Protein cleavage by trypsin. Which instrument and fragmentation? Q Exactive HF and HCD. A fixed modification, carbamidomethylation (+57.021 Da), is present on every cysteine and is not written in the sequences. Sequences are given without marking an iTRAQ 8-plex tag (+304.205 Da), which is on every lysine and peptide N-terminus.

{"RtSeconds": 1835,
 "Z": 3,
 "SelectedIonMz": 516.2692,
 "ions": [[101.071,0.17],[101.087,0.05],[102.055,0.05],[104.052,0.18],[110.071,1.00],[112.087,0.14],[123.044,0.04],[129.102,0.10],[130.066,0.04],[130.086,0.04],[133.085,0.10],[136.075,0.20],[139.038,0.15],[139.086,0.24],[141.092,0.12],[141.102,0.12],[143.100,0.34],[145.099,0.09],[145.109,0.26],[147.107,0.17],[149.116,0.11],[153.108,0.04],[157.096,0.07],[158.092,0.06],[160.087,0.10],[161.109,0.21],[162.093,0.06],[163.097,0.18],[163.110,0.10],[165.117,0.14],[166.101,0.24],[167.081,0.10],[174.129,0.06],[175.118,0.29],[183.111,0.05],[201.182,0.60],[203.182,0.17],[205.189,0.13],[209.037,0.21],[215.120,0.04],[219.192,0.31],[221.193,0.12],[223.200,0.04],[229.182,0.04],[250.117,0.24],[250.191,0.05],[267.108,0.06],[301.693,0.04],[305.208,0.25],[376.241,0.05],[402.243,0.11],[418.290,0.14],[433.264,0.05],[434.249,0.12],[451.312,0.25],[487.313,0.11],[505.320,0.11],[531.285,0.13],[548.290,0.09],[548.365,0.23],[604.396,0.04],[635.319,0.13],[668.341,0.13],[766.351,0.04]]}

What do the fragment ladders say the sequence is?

Neutral mass 1545.786 Da (precursor m/z 516.2692, 3+).

y ladder, starting at 19.018 for water plus a proton, read from the C-terminus:
y1 175.118: +156.100 = R
y3 402.243: +227.125 = a gap (could be A + R, or L/I + N, or Q + V, in either order)
y4 531.285: +129.042 = E
y5 668.341: +137.056 = H
Subtracting the last y ion from MH+: 878.45 = a gap that this step does not resolve

b series, N-terminal end first, starting from the mass of a proton (1.007):
b1 434.249: +433.242 = E with the terminal +304.21
b2 548.290: +114.041 = N
b3 635.319: +87.029 = S
b4 766.351: +131.032 = M

Given the precursor mass, the b ion at 766.351 and the y ion at 668.341 break bonds that are 113.11 apart: L/I

Together the steps give ENSMLHE{227.125}R, with each open stretch written as its mass. L = Leu or Ile.

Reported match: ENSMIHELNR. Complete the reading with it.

Gap 227.125 -> LN (227.127)
Total: 1545.788 Da calculated, 1545.786 Da from the precursor.

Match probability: 99%
Peaks accounted for:
| m/z | ion |
|---|---|
| 175.12 | y1 |
| 402.24 | y3 |
| 531.29 | y4 |
| 668.34 | y5 |
| 434.25 | b1 |
| 548.29 | b2 |
| 635.32 | b3 |
| 766.35 | b4 |
| 158.09 | y1-NH3 |
| 102.06 | imm. E |
| 104.05 | imm. M |
| 110.07 | imm. H |
| 112.09 | imm. R-NH3 |
| 305.21 | whole tag |